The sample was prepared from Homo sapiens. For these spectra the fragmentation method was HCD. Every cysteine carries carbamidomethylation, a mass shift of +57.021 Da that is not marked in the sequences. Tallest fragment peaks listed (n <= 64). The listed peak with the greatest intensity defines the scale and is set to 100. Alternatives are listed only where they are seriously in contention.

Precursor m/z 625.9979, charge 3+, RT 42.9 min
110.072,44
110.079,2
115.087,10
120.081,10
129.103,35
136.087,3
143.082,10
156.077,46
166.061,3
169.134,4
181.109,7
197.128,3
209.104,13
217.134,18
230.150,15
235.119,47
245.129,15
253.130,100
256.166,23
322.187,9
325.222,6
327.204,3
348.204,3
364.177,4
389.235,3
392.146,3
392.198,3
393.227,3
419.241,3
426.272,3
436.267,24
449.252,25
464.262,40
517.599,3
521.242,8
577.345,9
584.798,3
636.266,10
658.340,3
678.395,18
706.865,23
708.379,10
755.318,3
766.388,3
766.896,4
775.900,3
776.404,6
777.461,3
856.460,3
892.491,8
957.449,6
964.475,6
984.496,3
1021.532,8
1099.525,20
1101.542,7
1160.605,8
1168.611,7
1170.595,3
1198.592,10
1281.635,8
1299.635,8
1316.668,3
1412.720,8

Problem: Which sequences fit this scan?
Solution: AALAHPFFQ[Deamidated]DVTKPVPH (99%)

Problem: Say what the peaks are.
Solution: y(2) 253.130, y(2)-H2O 235.119, y(1) 156.077, imm(H) 110.072, b(5) 464.262, y(4) 449.252, a(5) 436.267, y(12)++ 706.865, b(3) 256.166, b(10) 1099.525, y(6) 678.395, int(PF-CO) 217.134, int(PF) 245.129, int(TK) 230.150, int(AH) 209.104, a(2) 115.087, b(7) 708.379, imm(F) 120.081, b(11) 1198.592, b(2) 143.082, int(PFFQ[Deamidated]D) 636.266, int(LAH) 322.187, y(5) 577.345, b(12) 1299.635, y(12) 1412.720, int(PFFQ[Deamidated]) 521.242, y(9) 1021.532, b(12)-H2O 1281.635, y(8) 892.491, y(10) 1168.611, int(AH-CO) 181.109, int(KPV) 325.222, int(PV-CO) 169.134, y(13)-H2O++ M+1 766.896, int(VTKP) 426.272, y(7) 777.461, int(LAHP) 419.241, int(PFF) 392.198, int(FQ[Deamidated]D) 392.146, int(ALAH) 393.227, y(10)++ 584.798, y(11)++ 658.340, a(11) 1170.595, y(13)-H2O++ 766.388, int(PV) 197.128, b(9) 984.496, y(7)++ 389.235, b(4) 327.204

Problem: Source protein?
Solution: Cyclin-dependent kinase 2 (CDK2, P24941), residues 279 to 295.

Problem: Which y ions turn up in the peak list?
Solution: y1, y2, y4, y5, y6, y7, y8, y9, y10, y11 and y12.